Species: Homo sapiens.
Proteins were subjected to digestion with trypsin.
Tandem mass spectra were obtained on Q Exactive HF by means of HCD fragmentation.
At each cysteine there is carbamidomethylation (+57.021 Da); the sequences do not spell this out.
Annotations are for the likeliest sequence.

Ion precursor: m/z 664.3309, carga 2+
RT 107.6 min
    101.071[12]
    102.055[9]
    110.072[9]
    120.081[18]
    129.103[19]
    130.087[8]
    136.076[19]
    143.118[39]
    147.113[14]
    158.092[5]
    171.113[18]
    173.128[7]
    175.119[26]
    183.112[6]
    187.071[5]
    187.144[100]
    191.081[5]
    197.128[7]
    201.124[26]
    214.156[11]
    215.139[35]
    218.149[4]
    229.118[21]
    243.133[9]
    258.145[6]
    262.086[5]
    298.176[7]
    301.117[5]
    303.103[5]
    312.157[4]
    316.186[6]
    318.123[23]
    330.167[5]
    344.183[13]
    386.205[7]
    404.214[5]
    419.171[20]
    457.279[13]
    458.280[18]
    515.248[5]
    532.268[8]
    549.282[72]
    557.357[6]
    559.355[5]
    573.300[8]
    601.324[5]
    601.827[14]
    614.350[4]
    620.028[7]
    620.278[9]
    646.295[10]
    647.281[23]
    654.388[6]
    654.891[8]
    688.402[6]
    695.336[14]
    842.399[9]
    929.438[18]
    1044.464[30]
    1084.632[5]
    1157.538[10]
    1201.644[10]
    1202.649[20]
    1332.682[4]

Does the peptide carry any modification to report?
No reportable modification.

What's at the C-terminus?
K (lysine).

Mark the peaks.
mz,ion
147.113,y1
404.214,y3
532.268,y4
695.336,y5
842.399,y6
929.438,y7
1044.464,y8
1157.538,y9
171.113,b2
129.103,y1-H2O
130.087,y1-NH3
258.145,y2-NH3
386.205,y3-H2O
515.248,y4-NH3
143.118,a2
101.071,immonium Q
102.055,immonium E
120.081,immonium F
136.076,immonium Y

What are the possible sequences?
GIIDSFYQEQK (confidence 99%)

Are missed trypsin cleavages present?
No.